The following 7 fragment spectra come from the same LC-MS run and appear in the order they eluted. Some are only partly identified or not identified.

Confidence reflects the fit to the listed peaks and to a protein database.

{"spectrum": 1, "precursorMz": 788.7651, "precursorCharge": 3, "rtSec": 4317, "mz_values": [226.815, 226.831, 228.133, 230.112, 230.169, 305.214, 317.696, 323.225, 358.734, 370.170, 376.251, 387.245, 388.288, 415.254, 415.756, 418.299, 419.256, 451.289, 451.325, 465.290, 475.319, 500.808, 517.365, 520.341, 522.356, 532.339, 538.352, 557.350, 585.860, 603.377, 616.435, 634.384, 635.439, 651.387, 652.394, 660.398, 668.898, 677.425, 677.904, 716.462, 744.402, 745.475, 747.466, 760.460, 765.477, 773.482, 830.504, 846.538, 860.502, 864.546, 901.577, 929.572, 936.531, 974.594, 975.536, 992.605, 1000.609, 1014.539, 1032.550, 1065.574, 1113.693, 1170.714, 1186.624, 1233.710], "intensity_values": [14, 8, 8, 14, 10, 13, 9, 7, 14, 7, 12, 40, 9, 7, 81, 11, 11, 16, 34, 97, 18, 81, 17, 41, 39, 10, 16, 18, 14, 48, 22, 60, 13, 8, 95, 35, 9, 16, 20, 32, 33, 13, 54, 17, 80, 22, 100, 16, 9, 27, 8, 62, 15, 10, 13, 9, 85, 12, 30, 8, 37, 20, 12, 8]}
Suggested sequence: (tmtpro)-IVVEDN(deam)GPGIEGEDLAK(tmtpro) (strong, 90%)
Modified residues: a TMTpro tag on the N-terminus, deamidation on N6 and a TMTpro tag on K17
Theoretical neutral mass: 2363.2717 Da
Annotated peaks:
ion	m/z
y2	522.36
b7	1032.55
b3	616.44
b2	517.37
y6	936.53
y3	635.44
intact tag	305.21
b4	745.48
b6	975.54
b7-H2O	1014.54
b9	1186.62
b1	418.30
b5	860.50
y7	1065.57

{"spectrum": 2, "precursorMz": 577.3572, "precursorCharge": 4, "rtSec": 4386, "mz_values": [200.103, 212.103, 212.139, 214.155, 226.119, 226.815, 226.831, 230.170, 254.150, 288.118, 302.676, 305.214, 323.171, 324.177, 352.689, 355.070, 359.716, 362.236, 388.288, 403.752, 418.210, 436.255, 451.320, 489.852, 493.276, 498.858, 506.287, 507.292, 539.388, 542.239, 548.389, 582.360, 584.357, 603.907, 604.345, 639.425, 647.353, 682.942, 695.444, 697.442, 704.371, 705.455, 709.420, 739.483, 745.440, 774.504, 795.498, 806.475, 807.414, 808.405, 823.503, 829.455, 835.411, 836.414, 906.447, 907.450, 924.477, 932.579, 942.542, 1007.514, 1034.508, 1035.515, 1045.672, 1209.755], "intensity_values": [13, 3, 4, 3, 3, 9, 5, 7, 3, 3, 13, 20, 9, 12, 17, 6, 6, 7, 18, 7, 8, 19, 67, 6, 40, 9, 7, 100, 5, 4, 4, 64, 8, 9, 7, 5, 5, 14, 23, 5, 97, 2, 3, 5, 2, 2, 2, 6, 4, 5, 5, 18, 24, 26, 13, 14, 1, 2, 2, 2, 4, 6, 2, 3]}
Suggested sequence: (tmtpro)-MAPPQISAE(-h2o)VLK(tmtpro)K(tmtpro) (strong, 85%)
Modified residues: a TMTpro tag on the N-terminus, dehydration on E9, a TMTpro tag on K12 and a TMTpro tag on K13
Theoretical neutral mass: 2305.4013 Da
Annotated peaks:
ion	m/z
b2	507.29
y1	451.32
intact tag	305.21
b1	436.26
b5	829.46
y7(2+)	682.94
internal PPQ	323.17
y3(2+)	498.86
y5(2+)	603.91
b3	604.35
y6(2+)	639.43
y8(2+)	739.48
y4(2+)	548.39
b6	942.54

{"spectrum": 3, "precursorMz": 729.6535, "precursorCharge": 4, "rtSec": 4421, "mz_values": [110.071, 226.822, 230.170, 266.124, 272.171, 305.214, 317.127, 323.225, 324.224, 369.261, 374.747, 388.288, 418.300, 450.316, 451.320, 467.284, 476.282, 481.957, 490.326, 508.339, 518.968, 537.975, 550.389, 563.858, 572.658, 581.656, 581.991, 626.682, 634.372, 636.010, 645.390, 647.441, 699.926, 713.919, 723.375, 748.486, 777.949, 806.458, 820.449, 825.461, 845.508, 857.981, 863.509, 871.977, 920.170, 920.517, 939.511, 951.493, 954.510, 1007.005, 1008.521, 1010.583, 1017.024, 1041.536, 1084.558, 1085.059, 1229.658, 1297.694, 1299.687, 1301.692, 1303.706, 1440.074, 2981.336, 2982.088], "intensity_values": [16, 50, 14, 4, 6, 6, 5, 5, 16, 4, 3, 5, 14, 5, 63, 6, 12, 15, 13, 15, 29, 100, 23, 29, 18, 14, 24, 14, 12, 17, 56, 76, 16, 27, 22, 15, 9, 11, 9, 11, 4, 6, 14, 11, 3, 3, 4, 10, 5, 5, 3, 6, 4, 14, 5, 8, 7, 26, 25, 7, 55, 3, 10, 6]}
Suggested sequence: (tmtpro)-K(tmtpro)LEFYHQGMYFDTPVK(tmtpro) (very strong, 99%)
Modified residues: a TMTpro tag on the N-terminus, a TMTpro tag on K1 and a TMTpro tag on K16
Theoretical neutral mass: 2914.5873 Da
Annotated peaks:
ion	m/z
b8(3+)	537.98
y3	647.44
y1	451.32
b5(2+)	645.39
b4(2+)	563.86
b7(3+)	518.97
b6(2+)	713.92
b9(3+)+i	581.99
y2	550.39
b12(3+)	723.38
b10(3+)	636.01
y3(2+)	324.22
imm H	110.07
y4	748.49
b9(3+)	581.66
y5	863.51
b3(2+)	490.33
b6(3+)	476.28
b8(2+)	806.46
b9(2+)	871.98
b7(2+)	777.95
b12(2+)+i	1085.06
intact tag	305.21
y6	1010.58
internal QGM	317.13
b12(2+)	1084.56
y5-H2O	845.51
b1(2+)	369.26
internal HQ	266.12
y4(2+)	374.75

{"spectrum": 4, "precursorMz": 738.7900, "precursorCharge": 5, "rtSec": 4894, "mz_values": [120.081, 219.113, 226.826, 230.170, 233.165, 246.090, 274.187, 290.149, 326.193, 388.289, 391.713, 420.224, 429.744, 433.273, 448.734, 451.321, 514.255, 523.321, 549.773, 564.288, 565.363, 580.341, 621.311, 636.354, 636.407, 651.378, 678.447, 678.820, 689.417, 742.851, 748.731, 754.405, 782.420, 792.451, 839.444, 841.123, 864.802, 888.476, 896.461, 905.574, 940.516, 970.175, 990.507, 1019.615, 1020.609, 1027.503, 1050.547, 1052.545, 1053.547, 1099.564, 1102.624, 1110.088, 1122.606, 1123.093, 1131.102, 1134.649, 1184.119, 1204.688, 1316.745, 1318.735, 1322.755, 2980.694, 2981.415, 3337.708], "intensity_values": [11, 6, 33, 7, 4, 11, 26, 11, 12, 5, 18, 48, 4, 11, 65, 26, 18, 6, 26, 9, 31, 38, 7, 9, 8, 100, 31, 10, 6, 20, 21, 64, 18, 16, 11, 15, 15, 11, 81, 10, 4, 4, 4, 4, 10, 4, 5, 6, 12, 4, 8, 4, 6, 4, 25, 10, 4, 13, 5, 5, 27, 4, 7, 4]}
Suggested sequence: (tmtpro)-GAFAMGGMAAFIPSK(tmtpro)DEEHN(deam)NQVLNK(tmtpro) (weak, 60%); else (tmtpro)-GAFAMGGMAAFIPSK(tmtpro)DEEHNN(deam)QVLNK(tmtpro) (very weak, 35%)
Annotated peaks for the first candidate:
ion	m/z
b4	651.38
b7	896.46
y14(3+)	754.41
b3	580.34
y3	678.45
y2	565.36
y1	451.32
y14(2+)	1131.10
b5	782.42
y17(3+)	864.80
y16(3+)	841.12
imm F	120.08
b6	839.44
y18(3+)	888.48
internal AFA	290.15
internal MGG	246.09
b2	433.27
y7	1134.65
y5	905.57
y8(2+)	636.35
internal AF	219.11
y21(3+)	970.18
internal PSK(tmtpro)DEE	990.51
y6	1019.62
b8	1027.50

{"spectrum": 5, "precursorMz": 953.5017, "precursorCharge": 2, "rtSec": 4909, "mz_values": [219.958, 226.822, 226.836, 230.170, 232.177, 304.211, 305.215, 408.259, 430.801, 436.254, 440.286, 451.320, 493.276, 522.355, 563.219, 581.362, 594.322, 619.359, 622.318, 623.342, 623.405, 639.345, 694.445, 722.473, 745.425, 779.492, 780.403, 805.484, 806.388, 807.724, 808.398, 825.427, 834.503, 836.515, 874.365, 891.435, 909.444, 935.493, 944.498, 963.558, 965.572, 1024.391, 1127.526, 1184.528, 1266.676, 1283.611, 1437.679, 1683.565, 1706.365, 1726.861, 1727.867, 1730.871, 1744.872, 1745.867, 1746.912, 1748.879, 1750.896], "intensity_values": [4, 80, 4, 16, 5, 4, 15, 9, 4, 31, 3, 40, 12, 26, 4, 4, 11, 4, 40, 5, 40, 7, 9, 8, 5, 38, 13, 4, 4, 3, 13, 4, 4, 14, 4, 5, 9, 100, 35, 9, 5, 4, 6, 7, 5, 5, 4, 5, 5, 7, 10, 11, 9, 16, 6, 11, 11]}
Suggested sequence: (tmtpro)-MGEWTW(diox)GVTAK(tmtpro) (strong, 90%)
Modified residues: a TMTpro tag on the N-terminus, dioxidation on W6 and a TMTpro tag on K11
Theoretical neutral mass: 1904.9952 Da
Annotated peaks:
ion	m/z
y1	451.32
b3	622.32
y3	623.41
y5	779.49
precursor-H2O(2+)	944.50
b1	436.25
y2	522.36
intact tag	305.22
b4	808.40
a4	780.40
b2	493.28
a3	594.32
a1	408.26
b5	909.44
y4	722.47
b7	1184.53
y8-H2O	1266.68
b5-H2O	891.44
b8	1283.61
b10-H2O	1437.68

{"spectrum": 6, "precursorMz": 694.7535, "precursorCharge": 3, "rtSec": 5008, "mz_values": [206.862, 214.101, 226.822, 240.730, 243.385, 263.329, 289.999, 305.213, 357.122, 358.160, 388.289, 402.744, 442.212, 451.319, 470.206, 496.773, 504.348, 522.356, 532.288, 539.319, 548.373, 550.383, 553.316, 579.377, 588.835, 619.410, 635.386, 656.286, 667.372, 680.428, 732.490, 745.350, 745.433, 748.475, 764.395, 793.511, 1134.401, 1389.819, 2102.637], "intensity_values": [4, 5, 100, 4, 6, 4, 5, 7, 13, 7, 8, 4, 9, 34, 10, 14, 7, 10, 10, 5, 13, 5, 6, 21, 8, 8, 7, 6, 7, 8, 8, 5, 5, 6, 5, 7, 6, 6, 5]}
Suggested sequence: K(tmtpro)AMLEDIAILTGAK(tmtpro) (weak, 50%); else (tmtpro)-KAMLEDIAILTGAK(tmtpro) (weak, 45%)
Annotated peaks for the first candidate:
ion	m/z
y1	451.32
y3	579.38
b6(2+)	496.77
y2	522.36
y4	680.43
b8(2+)	588.84
b2	504.35
y5	793.51
intact tag	305.21
b3	635.39
internal LED	358.16
b7(2+)	553.32
b4	748.48

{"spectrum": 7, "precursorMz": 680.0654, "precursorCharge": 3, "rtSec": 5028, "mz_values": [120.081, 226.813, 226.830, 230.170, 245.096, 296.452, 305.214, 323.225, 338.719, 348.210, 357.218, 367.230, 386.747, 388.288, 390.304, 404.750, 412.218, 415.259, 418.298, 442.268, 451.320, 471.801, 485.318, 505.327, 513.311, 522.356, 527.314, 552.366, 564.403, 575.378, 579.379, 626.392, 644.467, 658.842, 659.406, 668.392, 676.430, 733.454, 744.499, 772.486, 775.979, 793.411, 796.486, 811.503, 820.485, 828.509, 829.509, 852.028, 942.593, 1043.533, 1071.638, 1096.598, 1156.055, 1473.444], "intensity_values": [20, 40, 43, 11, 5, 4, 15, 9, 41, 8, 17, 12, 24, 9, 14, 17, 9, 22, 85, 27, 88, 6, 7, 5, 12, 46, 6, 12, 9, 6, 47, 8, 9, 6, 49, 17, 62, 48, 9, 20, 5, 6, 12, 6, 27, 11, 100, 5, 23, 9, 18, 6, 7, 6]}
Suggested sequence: (tmtpro)-LP(ox)QLGIEFSGPGAK(tmtpro) (moderate, 75%)
Annotated peaks:
ion	m/z
b5	829.51
y1	451.32
b1	418.30
y4	676.43
b3	659.41
y5	733.45
y3	579.38
y2	522.36
y4(2+)	338.72
y6	820.49
b6	942.59
b4	772.49
imm F	120.08
b7	1071.64
intact tag	305.21
a1	390.30
y5(2+)	367.23
a4	744.50
internal P(ox)QLG	412.22
y8	1096.60
b5-H2O	811.50
y2-NH3	505.33

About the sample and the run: Protease: trypsin. Spectrometer: Orbitrap Fusion Lumos.